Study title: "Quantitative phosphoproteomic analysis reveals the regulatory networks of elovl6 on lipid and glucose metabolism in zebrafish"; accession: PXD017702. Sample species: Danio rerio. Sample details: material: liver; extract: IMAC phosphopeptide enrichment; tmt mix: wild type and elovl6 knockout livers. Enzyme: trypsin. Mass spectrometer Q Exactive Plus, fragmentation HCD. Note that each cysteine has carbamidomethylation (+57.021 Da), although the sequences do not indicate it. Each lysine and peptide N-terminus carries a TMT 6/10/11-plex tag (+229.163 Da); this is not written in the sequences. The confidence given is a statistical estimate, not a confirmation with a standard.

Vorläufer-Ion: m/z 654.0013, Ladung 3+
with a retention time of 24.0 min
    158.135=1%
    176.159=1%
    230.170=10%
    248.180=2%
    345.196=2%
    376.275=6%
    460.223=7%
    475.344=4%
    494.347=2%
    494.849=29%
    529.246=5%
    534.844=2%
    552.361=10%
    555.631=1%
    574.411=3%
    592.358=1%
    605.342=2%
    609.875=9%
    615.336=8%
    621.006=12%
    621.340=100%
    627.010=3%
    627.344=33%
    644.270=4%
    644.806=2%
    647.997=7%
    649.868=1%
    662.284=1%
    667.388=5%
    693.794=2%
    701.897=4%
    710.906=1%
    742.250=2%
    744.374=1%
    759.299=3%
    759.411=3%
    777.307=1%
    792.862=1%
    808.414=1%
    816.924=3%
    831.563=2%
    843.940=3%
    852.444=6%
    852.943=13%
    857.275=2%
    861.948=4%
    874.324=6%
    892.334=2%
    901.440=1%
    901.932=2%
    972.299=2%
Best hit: DDS[Phospho]DDDGKVVK
Assignment confidence: confident
Monoisotopic mass: 1958.9807 Da
Precursor error: +0.7 ppm
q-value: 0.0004
Protein's organism: Danio rerio
Neutral mass: 1958.982 Da
What each peak is: 230.170 [cleaved tag] | 345.196 [b1] | 376.275 [y1] | 460.223 [b2] | 475.344 [y2] | 494.849 [y5²⁺] | 529.246 [b3-H3PO4] | 552.361 [y6²⁺] | 574.411 [y3] | 609.875 [y7²⁺] | 621.340 [p-H3PO4³⁺] | 644.270 [b4-H3PO4] | 644.806 [b8-H3PO4²⁺] | 647.997 [p-H2O³⁺] | 667.388 [y8²⁺] | 693.794 [b8²⁺] | 701.897 [y9-H3PO4²⁺] | 742.250 [b4] | 759.299 [b5-H3PO4] | 759.411 [y10-H3PO4²⁺] | 792.862 [b10²⁺] | 857.275 [b5] | 874.324 [b6-H3PO4] | 972.299 [b6]